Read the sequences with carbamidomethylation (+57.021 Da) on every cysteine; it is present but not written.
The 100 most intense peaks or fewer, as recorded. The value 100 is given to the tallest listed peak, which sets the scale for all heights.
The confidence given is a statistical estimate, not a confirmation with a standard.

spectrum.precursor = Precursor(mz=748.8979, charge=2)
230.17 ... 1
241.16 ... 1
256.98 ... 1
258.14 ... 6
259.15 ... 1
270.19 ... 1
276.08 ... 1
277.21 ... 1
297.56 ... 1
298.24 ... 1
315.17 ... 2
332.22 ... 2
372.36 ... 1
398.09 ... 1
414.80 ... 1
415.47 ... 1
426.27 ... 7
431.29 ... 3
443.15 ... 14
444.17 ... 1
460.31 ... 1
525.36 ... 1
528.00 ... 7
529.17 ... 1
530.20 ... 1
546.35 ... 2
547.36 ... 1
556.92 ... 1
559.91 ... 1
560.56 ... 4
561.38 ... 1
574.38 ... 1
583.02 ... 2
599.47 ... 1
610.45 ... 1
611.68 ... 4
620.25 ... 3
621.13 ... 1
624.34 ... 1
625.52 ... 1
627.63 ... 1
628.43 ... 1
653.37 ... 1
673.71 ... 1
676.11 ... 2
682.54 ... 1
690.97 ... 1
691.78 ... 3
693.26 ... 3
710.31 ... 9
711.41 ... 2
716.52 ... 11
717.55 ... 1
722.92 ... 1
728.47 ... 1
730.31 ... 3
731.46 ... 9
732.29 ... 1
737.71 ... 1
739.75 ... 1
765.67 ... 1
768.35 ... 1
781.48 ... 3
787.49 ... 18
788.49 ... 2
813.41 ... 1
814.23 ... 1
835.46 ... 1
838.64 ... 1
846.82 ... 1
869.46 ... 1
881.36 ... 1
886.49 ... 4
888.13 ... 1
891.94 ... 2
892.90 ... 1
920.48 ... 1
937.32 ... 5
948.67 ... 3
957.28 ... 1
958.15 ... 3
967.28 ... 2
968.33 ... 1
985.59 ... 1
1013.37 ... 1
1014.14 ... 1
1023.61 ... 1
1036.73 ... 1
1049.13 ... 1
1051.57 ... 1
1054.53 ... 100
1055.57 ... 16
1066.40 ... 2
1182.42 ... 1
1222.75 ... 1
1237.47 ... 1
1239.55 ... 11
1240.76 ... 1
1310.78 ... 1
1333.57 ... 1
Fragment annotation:
* 258.14 = b2
* 315.17 = b3
* 426.27 = b4-NH3
* 431.29 = y4
* 443.15 = b4
* 444.17 = b4 M+1
* 528.00 = y11++
* 560.56 = y5
* 561.38 = y5 M+1
* 620.25 = y13++
* 693.26 = b7-NH3
* 710.31 = b7
* 711.41 = b7 M+1
* 716.52 = y7
* 717.55 = y7 M+1
* 781.48 = b8
* 787.49 = y8
* 788.49 = y8 M+1
* 886.49 = y9
* 937.32 = b10
* 1054.53 = y11
* 1055.57 = y11 M+1
* 1239.55 = y13
Hits:
1. WAGQPAVAGVEGNLK	confident
Molecular formula: C67H105N19O20; Bond coverage: 8 of 14

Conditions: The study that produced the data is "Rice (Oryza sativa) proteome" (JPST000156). Organism of origin: Oryza sativa. Recorded for this sample: material: undifferentiated cultured cells; extract: tryptic digest. Proteins were subjected to digestion with trypsin. Data were collected on LTQ Orbitrap. Fragment m/z values are accurate only to about 0.5.